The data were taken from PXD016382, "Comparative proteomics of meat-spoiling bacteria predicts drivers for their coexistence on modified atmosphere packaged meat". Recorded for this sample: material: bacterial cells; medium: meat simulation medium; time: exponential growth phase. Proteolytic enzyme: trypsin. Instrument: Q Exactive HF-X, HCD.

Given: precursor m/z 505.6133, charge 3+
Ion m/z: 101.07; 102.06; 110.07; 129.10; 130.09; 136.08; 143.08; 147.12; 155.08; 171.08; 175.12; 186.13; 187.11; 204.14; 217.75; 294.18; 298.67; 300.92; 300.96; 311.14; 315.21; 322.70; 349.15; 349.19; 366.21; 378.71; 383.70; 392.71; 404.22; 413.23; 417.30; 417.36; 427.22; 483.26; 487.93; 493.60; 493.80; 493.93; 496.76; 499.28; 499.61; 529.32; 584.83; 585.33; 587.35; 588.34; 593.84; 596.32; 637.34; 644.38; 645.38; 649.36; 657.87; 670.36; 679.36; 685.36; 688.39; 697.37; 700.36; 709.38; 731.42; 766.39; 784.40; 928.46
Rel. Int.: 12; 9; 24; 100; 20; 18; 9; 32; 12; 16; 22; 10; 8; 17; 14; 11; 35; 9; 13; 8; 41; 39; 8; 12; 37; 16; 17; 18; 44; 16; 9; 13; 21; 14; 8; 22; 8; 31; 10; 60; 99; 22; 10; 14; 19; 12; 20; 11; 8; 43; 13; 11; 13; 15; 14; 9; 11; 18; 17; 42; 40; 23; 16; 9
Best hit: PGIRGDTSSGGSKPAK
Estimated confidence: highly likely
Modified residues: none
Formula: C62H107N21O23
Theoretical neutral mass: 1513.7849 Da
Precursor error: +21.9 ppm
Explained intensity: 54%
Backbone bonds with an ion: 9 of 15
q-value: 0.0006
Protein match: Elongation factor P (efp, A0AAW9K1X3)
Species: Carnobacterium maltaromaticum
Neutral mass: 1513.818 Da
Order taken from the database: I3-D6, G11-K13, P14-A15
Fragment matches:
129.10 y1-H2O
130.09 y1-NH3
147.12 y1
155.08 b2
294.18 y6++
298.67 b6++
315.21 y3
322.70 y7++
349.19 b7++
366.21 y8++
383.70 b8-H2O++
392.71 b8++
427.22 b9-H2O++
499.61 p-H2O+++
587.35 y6
596.32 b6
644.38 y7
679.36 b7-H2O
697.37 b7
709.38 y15++
731.42 y8
766.39 b8-H2O
784.40 b8
928.46 b10